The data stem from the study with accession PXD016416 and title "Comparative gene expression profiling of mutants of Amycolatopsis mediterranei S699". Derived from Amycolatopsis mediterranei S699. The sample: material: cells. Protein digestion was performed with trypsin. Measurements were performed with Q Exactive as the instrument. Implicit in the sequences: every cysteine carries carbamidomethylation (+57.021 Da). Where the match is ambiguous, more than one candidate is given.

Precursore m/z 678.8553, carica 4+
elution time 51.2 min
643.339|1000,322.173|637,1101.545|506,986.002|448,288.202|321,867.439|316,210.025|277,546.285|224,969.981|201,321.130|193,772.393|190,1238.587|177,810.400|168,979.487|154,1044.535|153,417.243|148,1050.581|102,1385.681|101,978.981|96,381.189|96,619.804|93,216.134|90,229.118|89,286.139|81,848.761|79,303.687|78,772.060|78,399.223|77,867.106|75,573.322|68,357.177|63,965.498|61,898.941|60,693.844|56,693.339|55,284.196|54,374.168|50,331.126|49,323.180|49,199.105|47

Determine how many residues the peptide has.
The peptide has 26 residues.

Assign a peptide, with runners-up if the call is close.
LGLDAGSKPFELVFHGGSGSLPEEIR [0.99]

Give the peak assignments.
216.134 → int. SK
229.118 → int. LD
284.196 → b3
286.139 → int. GLD
288.202 → y2
322.173 → y5^2
331.126 → int. DAGS
357.177 → int. GLDA
374.168 → int. PFE
399.223 → b4
417.243 → y3
546.285 → y4
619.804 → y12^2
643.339 → y5
693.339 → y13^2
693.844 → y13^2 iso1
772.060 → y22^3
772.393 → y22^3 iso1
810.400 → y23^3
867.106 → y25^3
969.981 → b20-H2O^2
978.981 → b20^2
979.487 → b20^2 iso1
986.002 → y18^2
1044.535 → y10
1101.545 → y11
1238.587 → y12
1385.681 → y13

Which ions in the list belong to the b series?
b3, b4 and b20.

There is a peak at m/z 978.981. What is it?
m/z 978.981 is due to b20^2, that is, the first 20 residues (LGLDAGSKPFELVFHGGSGS), charge 2+.

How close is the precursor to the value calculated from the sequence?
+0.1 ppm, based on a calculated m/z of 678.8552.